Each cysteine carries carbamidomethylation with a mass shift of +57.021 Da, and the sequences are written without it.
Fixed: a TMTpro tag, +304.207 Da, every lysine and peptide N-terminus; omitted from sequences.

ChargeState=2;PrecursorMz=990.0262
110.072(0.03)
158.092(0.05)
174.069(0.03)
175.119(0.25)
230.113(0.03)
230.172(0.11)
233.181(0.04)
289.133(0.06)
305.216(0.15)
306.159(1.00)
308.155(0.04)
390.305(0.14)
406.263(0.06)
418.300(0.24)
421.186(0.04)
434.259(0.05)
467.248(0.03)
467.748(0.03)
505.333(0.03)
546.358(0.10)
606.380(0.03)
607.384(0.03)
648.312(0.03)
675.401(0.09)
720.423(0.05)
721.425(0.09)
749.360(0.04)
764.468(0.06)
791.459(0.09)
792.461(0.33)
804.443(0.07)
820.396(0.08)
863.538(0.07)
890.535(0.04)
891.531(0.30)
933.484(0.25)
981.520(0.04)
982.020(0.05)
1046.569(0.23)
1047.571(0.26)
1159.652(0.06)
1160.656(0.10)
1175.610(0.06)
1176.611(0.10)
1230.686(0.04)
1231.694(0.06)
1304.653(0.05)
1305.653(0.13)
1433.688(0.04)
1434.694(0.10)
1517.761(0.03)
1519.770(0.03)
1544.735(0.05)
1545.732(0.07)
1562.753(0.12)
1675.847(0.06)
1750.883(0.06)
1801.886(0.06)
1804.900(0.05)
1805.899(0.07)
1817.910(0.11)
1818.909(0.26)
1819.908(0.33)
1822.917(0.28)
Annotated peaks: 175.119 y1 | 306.159 y2 | 421.186 y3 | 648.312 y5 | 749.360 y6 | 820.396 y7 | 467.248 y8(2+) | 1175.610 y10 | 1304.653 y11 | 1433.688 y12 | 418.300 b1 | 546.358 b2 | 675.401 b3 | 804.443 b4 | 933.484 b5 | 1046.569 b6 | 1159.652 b7 | 1230.686 b8 | 158.092 y1-NH3 | 289.133 y2-NH3 | 1544.735 y13-NH3 | 390.305 a1 | 981.520 parent-NH3(2+) | 230.113 internal-TQ | 305.216 whole tag | 467.748 y8(2+) isotope | 982.020 parent-NH3(2+) isotope | 1047.571 b6 isotope | 1545.732 y13-NH3 isotope
Peptide call: LQEEELLATQVDMR
Probability: 0.99
Runners-up: none found
Chemical formula: C78[13C]7H144N20[15N]2O29S
Theoretical neutral mass: 1978.0366 Da
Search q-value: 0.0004
Protein: Coiled-coil domain-containing protein 50 (CCDC50, Q8IVM0)
Species: Homo sapiens
Precursor neutral mass: 1978.038 Da
Residues the ladder does not order: Q10-V11

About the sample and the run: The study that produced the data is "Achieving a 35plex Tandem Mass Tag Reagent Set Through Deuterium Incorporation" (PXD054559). Sample origin: Homo sapiens. Conditions of this sample: material: cells. The digestion used trypsin. Fragmentation = HCD.